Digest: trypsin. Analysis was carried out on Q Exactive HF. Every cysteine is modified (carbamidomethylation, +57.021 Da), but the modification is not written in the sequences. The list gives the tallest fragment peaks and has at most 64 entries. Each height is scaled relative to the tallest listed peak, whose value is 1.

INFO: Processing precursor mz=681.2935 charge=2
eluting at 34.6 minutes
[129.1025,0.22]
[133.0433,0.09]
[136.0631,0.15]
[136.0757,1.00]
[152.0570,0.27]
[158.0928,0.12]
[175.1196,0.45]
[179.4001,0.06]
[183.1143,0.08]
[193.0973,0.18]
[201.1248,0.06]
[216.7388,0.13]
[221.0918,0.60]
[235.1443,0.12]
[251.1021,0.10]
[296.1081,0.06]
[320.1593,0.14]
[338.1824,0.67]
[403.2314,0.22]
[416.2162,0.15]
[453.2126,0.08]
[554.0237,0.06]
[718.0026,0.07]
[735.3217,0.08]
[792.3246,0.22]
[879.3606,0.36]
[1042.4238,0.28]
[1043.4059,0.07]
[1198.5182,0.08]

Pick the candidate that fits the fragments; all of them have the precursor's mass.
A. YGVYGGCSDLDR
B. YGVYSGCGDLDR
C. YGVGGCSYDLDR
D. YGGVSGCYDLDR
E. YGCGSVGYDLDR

Result: B, YGVYSGCGDLDR. Tally of matched b and y ions: 7 for A, 9 for B, 6 for C, 4 for D and 4 for E.

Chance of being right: 99%
Fragment annotation:
| m/z | ion |
|---|---|
| 133.04 | C(cam) immonium |
| 136.08 | Y immonium |
| 158.09 | y1-NH3+ |
| 175.12 | y1+ |
| 193.10 | a2+ |
| 221.09 | b2+ |
| 251.10 | internal YS |
| 320.16 | b3+ |
| 403.23 | y3+ |
| 735.32 | y6+ |
| 792.32 | y7+ |
| 879.36 | y8+ |
| 1042.42 | y9+ |
| 1198.52 | y11+ |